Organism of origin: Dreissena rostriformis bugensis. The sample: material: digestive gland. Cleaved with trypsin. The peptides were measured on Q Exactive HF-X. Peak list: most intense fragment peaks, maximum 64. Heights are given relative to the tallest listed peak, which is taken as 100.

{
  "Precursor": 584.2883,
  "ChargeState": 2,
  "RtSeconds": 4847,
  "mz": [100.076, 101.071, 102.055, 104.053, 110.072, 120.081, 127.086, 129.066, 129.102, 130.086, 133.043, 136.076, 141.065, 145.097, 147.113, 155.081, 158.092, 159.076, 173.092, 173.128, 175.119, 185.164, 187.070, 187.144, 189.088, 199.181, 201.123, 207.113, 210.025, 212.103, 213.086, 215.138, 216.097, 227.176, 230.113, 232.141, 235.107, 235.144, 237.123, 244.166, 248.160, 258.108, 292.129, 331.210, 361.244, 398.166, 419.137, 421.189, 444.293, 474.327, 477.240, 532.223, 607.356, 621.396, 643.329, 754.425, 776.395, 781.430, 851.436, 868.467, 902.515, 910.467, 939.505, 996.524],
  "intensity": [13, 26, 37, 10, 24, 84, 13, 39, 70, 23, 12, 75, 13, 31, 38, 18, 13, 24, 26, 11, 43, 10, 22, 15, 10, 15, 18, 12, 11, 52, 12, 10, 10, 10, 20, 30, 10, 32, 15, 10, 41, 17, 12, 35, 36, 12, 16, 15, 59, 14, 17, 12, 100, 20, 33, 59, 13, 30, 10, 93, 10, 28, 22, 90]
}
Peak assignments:
| m/z | ion |
|---|---|
| 147.11 | y1 +K |
| 248.16 | y2 +T |
| 361.24 | y3 +L |
| 474.33 | y4 +L |
| 621.40 | y5 +F |
| 781.43 | y6 +C(cam) |
| 910.47 | y7 +E |
| 129.07 | b2 +AG |
| 258.11 | b3 +E |
| 129.10 | y1-H2O |
| 130.09 | y1-NH3 |
| 101.07 | a2 |
| 230.11 | a3 |
| 421.19 | internal C(cam)FL |
| 102.06 | E immonium |
| 120.08 | F immonium |
| 133.04 | C(cam) immonium |
Best candidate: AGEEC(cam)FLLTK [99%]
Mods: carbamidomethylation on C5
Chemical formula: C51H82N12O17S
Calculated mass: 1166.5642 Da
Precursor error: -1.8 ppm
Intensity explained: 31%
Cleavages seen: 8 of 9
Source protein: DNA repair protein XRCC4 (DPMN_007934, A0A9D4RWV1)
Residues whose order the peaks leave open: A1-G2